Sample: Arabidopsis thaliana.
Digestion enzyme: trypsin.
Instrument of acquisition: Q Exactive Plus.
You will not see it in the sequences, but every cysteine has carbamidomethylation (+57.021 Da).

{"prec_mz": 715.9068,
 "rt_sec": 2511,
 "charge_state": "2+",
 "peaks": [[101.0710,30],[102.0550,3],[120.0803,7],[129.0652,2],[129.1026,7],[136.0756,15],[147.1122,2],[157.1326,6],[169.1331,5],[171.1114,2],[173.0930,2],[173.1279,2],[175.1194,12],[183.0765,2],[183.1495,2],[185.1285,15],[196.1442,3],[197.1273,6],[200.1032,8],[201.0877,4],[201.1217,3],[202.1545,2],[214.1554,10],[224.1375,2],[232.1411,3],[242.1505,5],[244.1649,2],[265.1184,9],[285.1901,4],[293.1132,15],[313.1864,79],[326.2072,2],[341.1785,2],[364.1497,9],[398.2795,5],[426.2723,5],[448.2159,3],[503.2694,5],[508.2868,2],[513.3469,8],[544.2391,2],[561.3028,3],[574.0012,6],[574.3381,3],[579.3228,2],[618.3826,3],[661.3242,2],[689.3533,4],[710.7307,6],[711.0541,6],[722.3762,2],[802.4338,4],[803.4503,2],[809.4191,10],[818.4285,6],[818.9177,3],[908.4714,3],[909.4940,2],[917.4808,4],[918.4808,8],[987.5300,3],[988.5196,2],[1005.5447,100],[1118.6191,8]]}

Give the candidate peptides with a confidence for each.
1. IAQIPVSE[+14.0157]AYLGR	90%

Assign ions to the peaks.
1005.5447  y9+
313.1864  b3+
101.0710  Q immonium
136.0756  Y immonium
185.1285  b2+
175.1194  y1+
214.1554  int(QI-CO)
809.4191  y7+
1118.6191  y10+
200.1032  int(AQ)
197.1273  int(PV)
157.1326  a2+
242.1505  int(QI)
169.1331  int(PV-CO)
426.2723  b4+
503.2694  y9++
285.1901  a3+
908.4714  y8+
987.5300  y9-H2O+
232.1411  y2+
722.3762  y6+
988.5196  y9-NH3+
579.3228  y5+
508.2868  y4+
171.1114  int(LG)

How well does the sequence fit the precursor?
The computed m/z is 715.9037; the error is therefore +4.3 ppm.